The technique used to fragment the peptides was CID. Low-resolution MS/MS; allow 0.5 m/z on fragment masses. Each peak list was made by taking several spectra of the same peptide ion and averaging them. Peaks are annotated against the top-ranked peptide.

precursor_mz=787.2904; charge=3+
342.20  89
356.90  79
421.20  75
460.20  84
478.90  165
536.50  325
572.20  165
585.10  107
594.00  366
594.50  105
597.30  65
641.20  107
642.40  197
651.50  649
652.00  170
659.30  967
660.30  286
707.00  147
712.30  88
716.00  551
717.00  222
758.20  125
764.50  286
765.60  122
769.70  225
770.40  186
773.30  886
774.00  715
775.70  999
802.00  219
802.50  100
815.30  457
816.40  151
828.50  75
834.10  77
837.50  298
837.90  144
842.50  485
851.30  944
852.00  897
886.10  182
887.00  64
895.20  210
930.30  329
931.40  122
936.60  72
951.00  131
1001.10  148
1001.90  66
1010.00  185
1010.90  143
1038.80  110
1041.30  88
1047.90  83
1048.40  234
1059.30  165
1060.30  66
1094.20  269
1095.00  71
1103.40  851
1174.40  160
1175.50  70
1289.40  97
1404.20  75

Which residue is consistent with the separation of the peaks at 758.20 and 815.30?
They sit 57.10 apart, and that matches glycine (G) (residue mass 57.02).

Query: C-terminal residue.
Histidine (H).

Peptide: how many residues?
The peptide is 21 residues long.

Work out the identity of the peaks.
y3+ = 342.20 | b6++ = 356.90 | b7++ = 421.20 | b4+ = 460.20 | b8++ = 478.90 | b9++ = 536.50 | y5+ = 572.20 | b10++ = 594.00 | b5+ = 597.30 | y6-H2O+ = 641.20 | b11-H2O++ = 642.40 | b11++ = 651.50 | y6+ = 659.30 | y6+ isotope = 660.30 | b6+ = 712.30 | b12++ = 716.00 | y7+ = 758.20 | b13-H2O++ = 764.50 | b13++ = 773.30 | b14++ = 802.00 | y8+ = 815.30 | y8+ isotope = 816.40 | b15-H2O++ = 842.50 | b15++ = 851.30 | b16++ = 895.20 | y9+ = 930.30 | y9+ isotope = 931.40 | y17++ = 951.00 | b18-H2O++ = 1001.10 | b18++ = 1010.00 | b19++ or y19-H2O++ = 1038.80 | y19++ = 1047.90 | y10+ = 1059.30 | y10+ isotope = 1060.30 | y11+ = 1174.40 | y11+ isotope = 1175.50 | y12+ = 1289.40

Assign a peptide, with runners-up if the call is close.
HQGHHDEDDDDEDGVSTEGEH, 99%

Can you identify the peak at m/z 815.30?
At m/z 815.30: y8+, corresponding to the last 8 residues (GVSTEGEH), charge 1+.

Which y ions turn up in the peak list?
y3, y5, y6, y7, y8, y9, y10, y11, y12, y17 and y19.

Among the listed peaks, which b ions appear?
b4, b5, b6, b7, b8, b9, b10, b11, b12, b13, b14, b15, b16 and b18.